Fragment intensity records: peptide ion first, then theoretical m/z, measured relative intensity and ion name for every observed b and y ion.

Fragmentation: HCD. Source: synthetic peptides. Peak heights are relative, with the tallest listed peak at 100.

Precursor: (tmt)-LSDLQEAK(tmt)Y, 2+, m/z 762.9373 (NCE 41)
343.254: 22 <b1>
430.286: 12 <b2>
539.339: 18 <y2>
545.313: 100 <b3>
610.376: 21 <y3>
658.397: 26 <b4>
672.400: 3 <b8(2+)>
739.419: 11 <y4>
786.456: 26 <b5>
867.477: 7 <y5>
915.498: 27 <b6>
980.561: 11 <y6>
986.536: 11 <b7>
1095.588: 3 <y7>
1182.620: 6 <y8>

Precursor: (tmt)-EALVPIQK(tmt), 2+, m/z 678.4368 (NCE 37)
357.739: 1 <y4(2+)>
359.213: 23 <b1>
376.276: 19 <y1>
430.250: 45 <b2>
504.334: 22 <y2>
543.334: 83 <b3>
617.418: 6 <y3>
642.402: 59 <b4>
714.471: 100 <y4>
739.455: 2 <b5>
813.540: 13 <y5>
852.539: 4 <b6>
926.624: 4 <y6>
980.598: 2 <b7>
997.661: 6 <y7>

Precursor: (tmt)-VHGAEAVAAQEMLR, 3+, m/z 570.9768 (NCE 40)
175.119: 53 <y1>
233.652: 53 <b2(2+)>
262.163: 83 <b3(2+)>
288.203: 5 <y2>
297.682: 53 <b4(2+)>
329.239: 21 <b1>
362.203: 100 <b5(2+)>
397.722: 78 <b6(2+)>
419.243: 15 <y3>
447.256: 3 <b7(2+)>
459.247: 34 <y8(2+)>
466.298: 25 <b2>
523.319: 17 <b3>
548.286: 12 <y4>
559.287: 2 <y10(2+)>
594.356: 20 <b4>
676.345: 9 <y5>
723.399: 23 <b5>
747.382: 28 <y6>
794.436: 15 <b6>
818.419: 46 <y7>
893.504: 2 <b7>
917.487: 10 <y8>
988.524: 6 <y9>

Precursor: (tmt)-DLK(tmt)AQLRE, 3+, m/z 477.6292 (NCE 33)
148.060: 8 <y1>
345.197: 33 <b1>
408.273: 42 <b3(2+)>
443.792: 42 <b4(2+)>
458.281: 25 <b2>
487.303: 8 <y6(2+)>
507.821: 100 <b5(2+)>
543.845: 58 <y7(2+)>
564.363: 42 <b6(2+)>

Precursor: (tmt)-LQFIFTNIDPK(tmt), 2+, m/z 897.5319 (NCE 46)
343.254: 56 <b1>
376.276: 27 <y1>
471.313: 86 <b2>
473.328: 100 <y2>
588.355: 2 <y3>
618.381: 46 <b3>
731.465: 18 <b4>
878.534: 6 <b5>
979.581: 2 <b6>
1093.624: 2 <b7>

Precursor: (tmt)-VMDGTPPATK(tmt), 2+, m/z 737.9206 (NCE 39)
329.239: 57 <b1>
371.737: 11 <y5(2+)>
376.276: 32 <y1>
460.279: 19 <b2>
477.323: 26 <y2>
548.361: 11 <y3>
575.306: 72 <b3>
632.328: 21 <b4>
645.413: 31 <y4>
733.375: 38 <b5>
742.466: 100 <y5>
830.428: 2 <b6>
843.514: 4 <y6>
900.535: 17 <y7>
998.518: 3 <b8>
1015.562: 5 <y8>
1099.566: 1 <b9>
1146.603: 7 <y9>

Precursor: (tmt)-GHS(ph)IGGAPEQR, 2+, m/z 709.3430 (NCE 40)
175.119: 64 <y1>
287.192: 46 <b1>
303.178: 100 <y2>
424.251: 37 <b2>
529.273: 27 <y4>
714.353: 38 <y7>
827.437: 27 <y8>

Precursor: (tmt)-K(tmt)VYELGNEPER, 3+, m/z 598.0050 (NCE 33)
175.119: 57 <y1>
294.218: 24 <b1(2+)>
343.752: 27 <b2(2+)>
401.214: 67 <y3>
425.284: 28 <b3(2+)>
489.805: 60 <b4(2+)>
530.257: 5 <y4>
546.347: 27 <b5(2+)>
574.858: 24 <b6(2+)>
587.428: 4 <b1>
631.879: 59 <b7(2+)>
644.300: 5 <y5>
686.497: 3 <b2>
696.400: 100 <b8(2+)>
701.321: 28 <y6>
744.927: 9 <b9(2+)>
809.448: 29 <b10(2+)>
814.405: 22 <y7>
943.448: 13 <y8>
978.602: 5 <b4>
1106.511: 13 <y9>
1205.580: 8 <y10>